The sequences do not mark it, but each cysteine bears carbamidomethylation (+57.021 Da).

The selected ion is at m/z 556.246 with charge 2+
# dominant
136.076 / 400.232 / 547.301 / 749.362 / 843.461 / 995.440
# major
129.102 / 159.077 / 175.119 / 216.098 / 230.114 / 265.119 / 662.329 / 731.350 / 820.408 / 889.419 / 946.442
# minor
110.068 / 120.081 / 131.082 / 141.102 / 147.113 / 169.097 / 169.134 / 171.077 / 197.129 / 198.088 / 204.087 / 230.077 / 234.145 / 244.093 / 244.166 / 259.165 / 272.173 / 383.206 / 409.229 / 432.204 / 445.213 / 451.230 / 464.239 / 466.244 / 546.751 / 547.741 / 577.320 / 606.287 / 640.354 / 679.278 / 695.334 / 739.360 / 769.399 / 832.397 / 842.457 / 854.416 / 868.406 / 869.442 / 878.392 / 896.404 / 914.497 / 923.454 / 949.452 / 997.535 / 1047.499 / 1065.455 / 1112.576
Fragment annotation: y6 at 749.362; y4 at 547.301; y3 at 400.232; y1 at 175.119; b3 at 216.098; y5 at 662.329; y8-CH4SO at 889.419; y9-CH4SO at 946.442; y6-H2O at 731.350; b2 at 159.077; Imm-F at 120.081; y7-CH4SO at 832.397; y3-NH3 at 383.206; y7 at 896.404; precursor-NH3²⁺ at 547.741; a2 at 131.082; b3-H2O at 198.088; y7-H2O at 878.392
Interpretation: TGGM[+15.9949]SDFPQR
Confidence in the match: very high, 99%
Elemental formula: C45H70N14O17S; Intensity explained: 44%; Protein: Uncharacterized protein (g.18179, A0A1B6FYU9); Residues: 245-254

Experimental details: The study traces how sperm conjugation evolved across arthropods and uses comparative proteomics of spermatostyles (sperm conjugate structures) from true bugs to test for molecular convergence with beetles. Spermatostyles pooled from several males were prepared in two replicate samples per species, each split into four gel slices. Recorded for this sample: organism: Cuerna striata; material: spermatostyles (pooled from several males); extract: SDS-PAGE gel slice, in-gel tryptic digest; fraction: gel slice 3. The peptides come from proteins digested with trypsin. The instrument in this experiment was Orbitrap Fusion Lumos.